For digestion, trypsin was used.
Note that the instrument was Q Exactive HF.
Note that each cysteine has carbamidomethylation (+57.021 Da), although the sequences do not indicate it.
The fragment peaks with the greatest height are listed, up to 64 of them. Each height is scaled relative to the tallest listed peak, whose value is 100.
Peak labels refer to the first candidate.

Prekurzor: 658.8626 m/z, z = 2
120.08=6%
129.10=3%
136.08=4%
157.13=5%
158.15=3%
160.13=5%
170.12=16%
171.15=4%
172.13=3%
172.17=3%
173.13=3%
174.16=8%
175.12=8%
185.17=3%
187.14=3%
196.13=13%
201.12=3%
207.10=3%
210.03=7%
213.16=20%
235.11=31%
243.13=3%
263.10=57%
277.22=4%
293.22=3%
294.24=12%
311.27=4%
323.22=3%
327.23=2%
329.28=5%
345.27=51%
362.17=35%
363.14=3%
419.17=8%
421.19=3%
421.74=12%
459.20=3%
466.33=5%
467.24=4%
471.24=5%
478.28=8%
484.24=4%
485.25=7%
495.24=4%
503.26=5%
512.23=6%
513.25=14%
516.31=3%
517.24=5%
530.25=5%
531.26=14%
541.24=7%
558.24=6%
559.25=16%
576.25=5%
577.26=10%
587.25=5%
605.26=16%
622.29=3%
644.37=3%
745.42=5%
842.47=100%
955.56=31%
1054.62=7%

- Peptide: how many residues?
  11 residues long.

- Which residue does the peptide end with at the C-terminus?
  Arginine, i.e. R.

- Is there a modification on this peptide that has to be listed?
  No, none to report.

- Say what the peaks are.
  * 175.12 = y1
* 516.31 = y4
* 644.37 = y5
* 745.42 = y6
* 842.47 = y7
* 421.74 = y7^2+
* 955.56 = y8
* 478.28 = y8^2+
* 1054.62 = y9
* 263.10 = b2
* 362.17 = b3
* 235.11 = a2
* 185.17 = internal-VL-CO
* 213.16 = internal-VL
* 120.08 = F immonium

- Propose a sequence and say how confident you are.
  - DFVLPTQIIDR (prob. 0.99)

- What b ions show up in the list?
  b2 and b3.

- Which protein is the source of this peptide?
  S-methyl-5'-thioadenosine phosphorylase (MEU1, Q59ST1), residues 134 to 144.

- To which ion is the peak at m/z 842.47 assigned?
  The peak at m/z 842.47 belongs to y7, i.e. the last 7 residues (PTQIIDR), charge 1+.